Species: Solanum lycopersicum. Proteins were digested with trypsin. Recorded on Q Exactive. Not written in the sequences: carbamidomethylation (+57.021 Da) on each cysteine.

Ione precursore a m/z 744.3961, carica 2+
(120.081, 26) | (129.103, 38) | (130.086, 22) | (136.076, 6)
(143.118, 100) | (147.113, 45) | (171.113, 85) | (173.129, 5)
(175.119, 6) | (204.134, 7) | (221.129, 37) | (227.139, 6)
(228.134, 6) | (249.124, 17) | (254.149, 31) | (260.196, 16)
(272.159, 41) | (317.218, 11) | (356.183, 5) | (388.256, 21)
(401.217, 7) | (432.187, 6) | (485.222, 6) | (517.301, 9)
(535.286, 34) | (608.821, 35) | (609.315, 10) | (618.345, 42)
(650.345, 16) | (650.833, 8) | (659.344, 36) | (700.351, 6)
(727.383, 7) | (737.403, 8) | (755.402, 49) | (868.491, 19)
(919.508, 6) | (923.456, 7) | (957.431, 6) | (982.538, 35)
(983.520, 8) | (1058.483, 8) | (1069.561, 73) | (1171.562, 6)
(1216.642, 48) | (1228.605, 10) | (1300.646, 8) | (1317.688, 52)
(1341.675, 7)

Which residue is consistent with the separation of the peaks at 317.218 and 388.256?
Observed 71.038, residue mass 71.037, matched to alanine (A).

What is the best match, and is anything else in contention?
  AVTFSNLHTEAGLK: secure, 99%

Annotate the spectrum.
120.081 [imm. F]; 129.103 [y_1-H2O]; 130.086 [y_1-NH3]; 143.118 [a_2]; 147.113 [y_1]; 171.113 [b_2]; 221.129 [internal-TF-CO]; 228.134 [internal-NL]; 249.124 [internal-TF]; 254.149 [b_3-H2O]; 260.196 [y_2]; 272.159 [b_3]; 317.218 [y_3]; 388.256 [y_4]; 401.217 [b_4-H2O]; 517.301 [y_5]; 535.286 [y_10(2+)]; 608.821 [y_11(2+)]; 618.345 [y_6]; 650.345 [y_12-H2O(2+)]; 650.833 [y_12-NH3(2+)]; 659.344 [y_12(2+)]; 700.351 [y_13-NH3(2+)]; 737.403 [y_7-H2O]; 755.402 [y_7]; 868.491 [y_8]; 982.538 [y_9]; 1069.561 [y_10]; 1171.562 [b_11]; 1216.642 [y_11]; 1228.605 [b_12]; 1300.646 [y_12-NH3]; 1317.688 [y_12]; 1341.675 [b_13]

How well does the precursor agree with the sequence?
The m/z calculates to 744.3963, so the error is -0.2 ppm.

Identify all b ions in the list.
b2, b3, b11, b12 and b13.